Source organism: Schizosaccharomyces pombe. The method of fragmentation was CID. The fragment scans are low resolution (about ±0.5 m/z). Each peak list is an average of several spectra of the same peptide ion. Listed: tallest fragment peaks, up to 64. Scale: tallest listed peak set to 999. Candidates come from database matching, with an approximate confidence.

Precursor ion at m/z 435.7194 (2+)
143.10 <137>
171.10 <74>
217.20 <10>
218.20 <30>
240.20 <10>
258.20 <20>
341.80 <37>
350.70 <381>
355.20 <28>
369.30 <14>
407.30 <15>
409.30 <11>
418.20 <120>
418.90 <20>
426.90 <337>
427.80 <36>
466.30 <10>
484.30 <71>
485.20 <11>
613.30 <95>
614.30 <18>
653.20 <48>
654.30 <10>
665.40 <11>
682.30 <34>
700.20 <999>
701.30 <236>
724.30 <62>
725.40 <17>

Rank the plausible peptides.
GISEEHAK [0.99]

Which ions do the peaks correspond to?
y2 +AK (218.20), y3 +H (355.20), y4 +E (484.30), y5 +E (613.30), y6 +S (700.20), y6^2 (350.70), b2 +GI (171.10), b6 (653.20), b7 +A (724.30), y6-18 (682.30), y6-18^2 (341.80), a2 (143.10), prec-18^2 (426.90), y4+i (485.20), y5+i (614.30), b6+i (654.30), y6+i (701.30), b7+i (725.40)